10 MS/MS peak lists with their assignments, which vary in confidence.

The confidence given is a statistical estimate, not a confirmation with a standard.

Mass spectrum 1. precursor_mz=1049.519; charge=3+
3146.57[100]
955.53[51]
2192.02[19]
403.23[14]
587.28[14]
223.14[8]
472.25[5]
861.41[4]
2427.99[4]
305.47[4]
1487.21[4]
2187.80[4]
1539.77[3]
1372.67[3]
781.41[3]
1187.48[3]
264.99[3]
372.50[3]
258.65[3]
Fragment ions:
403.23,y3
955.53,y8
472.25,b4
587.28,b5
2192.02,b18
1372.67,b23^2
1487.21,y25-17^2
Best match: RTVDDQWSWLAYAGLWQDPLRADLDR, tentative, 60%
Precursor neutral mass: 3145.535 Da

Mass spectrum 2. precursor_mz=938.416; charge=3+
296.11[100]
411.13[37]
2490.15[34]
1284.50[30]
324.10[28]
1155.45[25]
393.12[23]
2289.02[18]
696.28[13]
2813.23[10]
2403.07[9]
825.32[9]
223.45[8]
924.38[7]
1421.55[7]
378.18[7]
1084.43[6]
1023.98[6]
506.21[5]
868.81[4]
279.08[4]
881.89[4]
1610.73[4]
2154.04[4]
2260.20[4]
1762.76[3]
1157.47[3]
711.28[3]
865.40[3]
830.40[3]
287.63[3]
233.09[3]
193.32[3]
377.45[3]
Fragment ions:
378.18,y3
696.28,y6
924.38,y8
1084.43,y9
1155.45,y10
1284.50,y11
1421.55,y12
711.28,y12^2
2403.07,y21
2490.15,y22
324.10,b2
411.13,b3
825.32,b7
865.40,b15^2
393.12,b3-18
506.21,b4-18
296.11,a2
2813.23,precursor
Best match: C[+57.0215]YSLEDGKVVLQHEAC[+57.0215]VEC[+57.0215]GTC[+57.0215]AK, fairly confident, 90%
From protein: Putative FAD-dependent, fixCX-like electron-transfer flavoprotein (fixC, A0A060HIH7); Residues: 581-604; Organism: Nitrososphaera viennensis; Precursor neutral mass: 2812.226 Da

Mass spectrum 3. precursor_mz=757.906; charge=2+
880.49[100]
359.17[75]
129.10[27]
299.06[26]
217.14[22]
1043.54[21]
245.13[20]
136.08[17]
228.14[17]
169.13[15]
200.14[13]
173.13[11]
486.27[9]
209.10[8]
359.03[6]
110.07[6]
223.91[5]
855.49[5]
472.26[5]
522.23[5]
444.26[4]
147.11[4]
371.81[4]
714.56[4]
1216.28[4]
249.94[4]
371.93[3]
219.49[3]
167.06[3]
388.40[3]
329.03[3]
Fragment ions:
147.11,y1
880.49,y7
245.13,b2
359.17,b3
472.26,b4
129.10,y1-18
217.14,a2
444.26,a4
200.14,internal-NI-28
228.14,internal-NI
486.27,internal-PPYK
136.08,imm. Y
Best match: IMNIYPPYKFTK, fairly confident, 90%
From protein: RPA-like protein (NVIE_024700, A0A060HJJ6); Residues: 83-94; Organism: Nitrososphaera viennensis; Precursor neutral mass: 1513.797 Da

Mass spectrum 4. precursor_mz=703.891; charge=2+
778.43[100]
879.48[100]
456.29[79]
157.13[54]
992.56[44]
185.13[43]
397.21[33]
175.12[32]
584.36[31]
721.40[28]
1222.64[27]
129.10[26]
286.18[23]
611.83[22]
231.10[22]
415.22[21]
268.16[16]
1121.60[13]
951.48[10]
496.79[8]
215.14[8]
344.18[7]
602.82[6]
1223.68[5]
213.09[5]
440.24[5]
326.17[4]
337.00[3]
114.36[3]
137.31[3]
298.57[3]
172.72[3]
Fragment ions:
175.12,y1
456.29,y4
584.36,y5
721.40,y6
778.43,y7
879.48,y8
440.24,y8^2
992.56,y9
496.79,y9^2
1121.60,y10
1222.64,y11
611.83,y11^2
185.13,b2
286.18,b3
415.22,b4
951.48,b9
602.82,y11-18^2
268.16,b3-18
397.21,b4-18
157.13,a2
213.09,internal-TE-18
215.14,internal-LT
231.10,internal-TE
326.17,internal-LTE-18
344.18,internal-LTE
Best match: ALTELTGHQPAIR, confident, 99%
From protein: Large ribosomal subunit protein uL5 (rpl5p, A0A060HM94); Residues: 32-44; Organism: Nitrososphaera viennensis; Precursor neutral mass: 1405.767 Da

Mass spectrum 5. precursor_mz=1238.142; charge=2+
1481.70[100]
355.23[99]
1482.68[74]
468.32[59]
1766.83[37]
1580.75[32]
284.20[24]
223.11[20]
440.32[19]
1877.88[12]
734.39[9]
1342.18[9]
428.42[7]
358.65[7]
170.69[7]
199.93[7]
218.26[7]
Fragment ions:
734.39,y6
1481.70,y13
1580.75,y14
1766.83,y16
284.20,b3
355.23,b4
468.32,b5
1877.88,y17-17
440.32,a5
Best match: GIIAIIQGEVPASETFDLSEVMR, fairly confident, 90%
From protein: Elongation factor 2 (fusA, A0A060HQK7); Residues: 691-713; Organism: Nitrososphaera viennensis; Precursor neutral mass: 2474.269 Da

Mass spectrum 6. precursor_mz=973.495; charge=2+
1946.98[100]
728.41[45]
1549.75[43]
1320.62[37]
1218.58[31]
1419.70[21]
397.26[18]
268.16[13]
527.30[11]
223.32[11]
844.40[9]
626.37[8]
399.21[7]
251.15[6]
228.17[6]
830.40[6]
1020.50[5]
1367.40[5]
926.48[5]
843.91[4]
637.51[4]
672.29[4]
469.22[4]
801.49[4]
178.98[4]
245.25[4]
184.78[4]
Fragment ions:
397.26,y3
728.41,y6
1020.50,y8
1320.62,y11
1419.70,y12
527.30,b5
626.37,b6
926.48,b9
1218.58,b11
1549.75,b14
843.91,b15^2
251.15,internal-HL
399.21,internal-GPLM
469.22,internal-PSFH
Best match: KGPLMVANDYEPSFHLK, fairly confident, 90%
From protein: Putative 2-hydroxy-3-oxopropionate reductase (garR, A0A060HIX3); Residues: 231-247; Organism: Nitrososphaera viennensis; Precursor neutral mass: 1944.975 Da

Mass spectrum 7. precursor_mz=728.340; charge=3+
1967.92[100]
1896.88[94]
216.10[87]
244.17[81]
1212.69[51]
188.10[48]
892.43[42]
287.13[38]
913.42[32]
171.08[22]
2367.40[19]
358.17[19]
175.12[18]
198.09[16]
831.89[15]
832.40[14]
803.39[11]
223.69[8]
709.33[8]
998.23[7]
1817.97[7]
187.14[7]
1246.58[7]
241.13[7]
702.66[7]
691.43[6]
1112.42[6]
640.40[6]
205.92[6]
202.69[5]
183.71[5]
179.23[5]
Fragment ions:
175.12,y1
892.43,y7
803.39,y13^2
831.89,y14^2
913.42,y15^2
1896.88,y16
1967.92,y17
216.10,b2
287.13,b3
358.17,b4
1246.58,y10-18
198.09,b2-18
188.10,a2
Best match: NTAAYGHFGRSEPGFTWER, fairly confident, 90%
From protein: Methionine adenosyltransferase (metK, A0A060HM19); Residues: 354-372; Organism: Nitrososphaera viennensis; Precursor neutral mass: 2181.998 Da

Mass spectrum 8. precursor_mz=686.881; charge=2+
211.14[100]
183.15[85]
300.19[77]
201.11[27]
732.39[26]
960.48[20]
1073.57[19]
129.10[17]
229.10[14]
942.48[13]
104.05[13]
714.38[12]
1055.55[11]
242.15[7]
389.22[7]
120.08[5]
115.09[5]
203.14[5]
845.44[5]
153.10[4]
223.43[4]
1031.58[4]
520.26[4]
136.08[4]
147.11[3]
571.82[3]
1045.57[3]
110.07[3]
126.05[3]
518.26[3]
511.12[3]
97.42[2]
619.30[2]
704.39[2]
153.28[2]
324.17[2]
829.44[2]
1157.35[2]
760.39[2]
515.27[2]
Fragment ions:
203.14,y2
300.19,y3
1031.58,y9
211.14,b2
960.48,b8
1073.57,b9
324.17,b3-18
942.48,b8-18
1055.55,b9-18
183.15,a2
1045.57,a9
201.11,internal-PM-28
229.10,internal-PM
389.22,internal-PYK
518.26,internal-PYKE
619.30,internal-PYKET
732.39,internal-PYKETI
104.05,imm. M
136.08,imm. Y
Best match: IPMPYKETIPIA, fairly confident, 90%
From protein: Heat-shock protein Hsp21 (hsp21, A0A060HNM8); Residues: 117-128; Organism: Nitrososphaera viennensis; Precursor neutral mass: 1371.747 Da

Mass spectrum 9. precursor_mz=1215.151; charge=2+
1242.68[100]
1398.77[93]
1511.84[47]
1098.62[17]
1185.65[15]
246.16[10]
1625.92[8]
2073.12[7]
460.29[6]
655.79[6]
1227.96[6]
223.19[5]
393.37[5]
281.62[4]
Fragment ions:
246.16,y2
460.29,y4
1098.62,y10
1185.65,y11
1242.68,y12
1398.77,y14
1511.84,y15
2073.12,y20
Best match: ADGISVDFILGVGSPAEEIVTIAR, fairly confident, 90%
From protein: Putative universal stress family protein (NVIE_003960, A0A060HCX3); Residues: 89-112; Organism: Nitrososphaera viennensis; Precursor neutral mass: 2428.287 Da

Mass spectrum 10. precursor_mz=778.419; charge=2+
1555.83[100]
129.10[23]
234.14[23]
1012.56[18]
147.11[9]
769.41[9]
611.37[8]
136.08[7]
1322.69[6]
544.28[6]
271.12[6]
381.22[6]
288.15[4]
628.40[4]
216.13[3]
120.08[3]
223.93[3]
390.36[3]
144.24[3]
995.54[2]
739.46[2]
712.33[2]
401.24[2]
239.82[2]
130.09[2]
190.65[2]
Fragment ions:
147.11,y1
234.14,y2
381.22,y3
544.28,y4
288.15,b2
401.24,b3
611.37,b5
739.46,b6
1012.56,b9
1322.69,b11
129.10,y1-18
130.09,y1-17
216.13,y2-18
271.12,b2-17
995.54,b9-17
769.41,precursor-18^2
1555.83,precursor
120.08,imm. F
136.08,imm. Y
Best match: MRLPLKGTDYFSK, confident, 99%
From protein: Uncharacterized protein (NVIE_000160, A0A060HEY9); Residues: 1-13; Organism: Nitrososphaera viennensis; Precursor neutral mass: 1554.823 Da

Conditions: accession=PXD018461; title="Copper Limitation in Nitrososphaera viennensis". Species: Nitrososphaera viennensis EN76. Digest: trypsin. Which instrument? Q Exactive Plus. Processing: isotope clusters collapsed and converted to charge 1; other peaks left as measured.